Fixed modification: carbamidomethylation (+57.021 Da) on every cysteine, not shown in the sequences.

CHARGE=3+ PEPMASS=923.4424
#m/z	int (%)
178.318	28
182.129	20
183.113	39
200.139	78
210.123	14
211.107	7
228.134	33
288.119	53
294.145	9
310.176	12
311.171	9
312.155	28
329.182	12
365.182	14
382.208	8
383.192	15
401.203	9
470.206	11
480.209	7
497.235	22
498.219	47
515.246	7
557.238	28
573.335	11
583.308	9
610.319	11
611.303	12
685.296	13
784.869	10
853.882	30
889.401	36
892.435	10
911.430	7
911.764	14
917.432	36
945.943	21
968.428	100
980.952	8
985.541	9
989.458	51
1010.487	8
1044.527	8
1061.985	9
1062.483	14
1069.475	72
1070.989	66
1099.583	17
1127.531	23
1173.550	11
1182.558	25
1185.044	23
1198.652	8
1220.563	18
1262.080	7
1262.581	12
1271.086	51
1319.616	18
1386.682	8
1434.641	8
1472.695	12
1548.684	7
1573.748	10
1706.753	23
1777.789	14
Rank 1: QVTADIYSLAGTNDHITPWQSCYK, probability 0.99
PTMs: only the fixed ones; Chemical formula: C122H182N32O40S; Calculated mass: 2767.2912 Da; Matched intensity: 82%; Bonds covered: 19 of 23; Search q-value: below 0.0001
Peaks accounted for:
- 200.139: a2
- 210.123: b2-H2O
- 211.107: b2-NH3
- 228.134: b2
- 288.119: internal TAD
- 310.176: y2
- 311.171: b3-H2O
- 312.155: b3-NH3
- 329.182: b3
- 382.208: b4-H2O
- 383.192: b4-NH3
- 401.203: internal TADI
- 470.206: y3
- 497.235: b5-H2O
- 498.219: b5-NH3
- 515.246: b5
- 557.238: y4
- 610.319: b6-H2O
- 611.303: b6-NH3
- 685.296: y5
- 784.869: b15-H2O++
- 853.882: y14++
- 889.401: y15++
- 892.435: b17-NH3++
- 917.432: p-H2O+++
- 945.943: y16++
- 968.428: y7
- 980.952: y17-NH3++
- 989.458: y17++
- 1044.527: b10-H2O
- 1061.985: y18-H2O++
- 1062.483: y18-NH3++
- 1069.475: y8
- 1070.989: y18++
- 1127.531: y19++
- 1182.558: y9
- 1185.044: y20++
- 1220.563: y21++
- 1262.080: y22-H2O++
- 1262.581: y22-NH3++
- 1271.086: y22++
- 1319.616: y10
- 1434.641: y11
- 1548.684: y12
- 1706.753: y14
- 1777.789: y15

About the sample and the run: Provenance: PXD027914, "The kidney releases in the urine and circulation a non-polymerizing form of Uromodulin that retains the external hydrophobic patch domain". Conditions of this sample: organism: Homo sapiens; method: Orbitrap Fusion Lumos, trypsin digest, EThcD. Peptides were produced with trypsin as the protease. MS/MS fragmentation: HCD.